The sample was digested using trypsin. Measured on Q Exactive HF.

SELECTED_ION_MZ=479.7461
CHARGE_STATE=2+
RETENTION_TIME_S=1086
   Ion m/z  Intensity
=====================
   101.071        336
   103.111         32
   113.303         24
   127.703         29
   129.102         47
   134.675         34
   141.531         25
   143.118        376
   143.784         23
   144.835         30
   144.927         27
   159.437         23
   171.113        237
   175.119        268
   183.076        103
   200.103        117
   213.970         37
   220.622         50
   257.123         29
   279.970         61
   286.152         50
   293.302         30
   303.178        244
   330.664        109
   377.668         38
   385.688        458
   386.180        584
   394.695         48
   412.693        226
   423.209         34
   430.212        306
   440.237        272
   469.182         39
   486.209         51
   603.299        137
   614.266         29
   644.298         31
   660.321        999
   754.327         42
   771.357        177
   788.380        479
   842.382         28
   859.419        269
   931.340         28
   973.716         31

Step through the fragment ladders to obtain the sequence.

For the precursor at m/z 479.7461 in charge state 2+, the neutral mass is 957.478 Da.

y-ion series, C-terminus onward, starting at 19.018 (water plus a proton):
y1 175.119: +156.101 = R
y2 303.178: +128.059 = Q
y3 440.237: +137.059 = H
y4 603.299: +163.062 = Y
y5 660.321: +57.022 = G
y6 788.380: +128.059 = Q
y7 859.419: +71.039 = A
Last y ion to MH+: 99.07 = V

The peptide in the match is VAQGYHQR, at 957.478 Da by calculation.

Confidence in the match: 0.99
Interpreted peaks: 175.12 y1, 303.18 y2, 440.24 y3, 603.30 y4, 660.32 y5, 330.66 y5^2+, 788.38 y6, 394.70 y6^2+, 859.42 y7, 430.21 y7^2+, 171.11 b2, 286.15 y2-17, 423.21 y3-17, 771.36 y6-17, 386.18 y6-17^2+, 143.12 a2, 200.10 AQ internal, 257.12 AQG internal, 486.21 QGYH internal, 101.07 imm. Q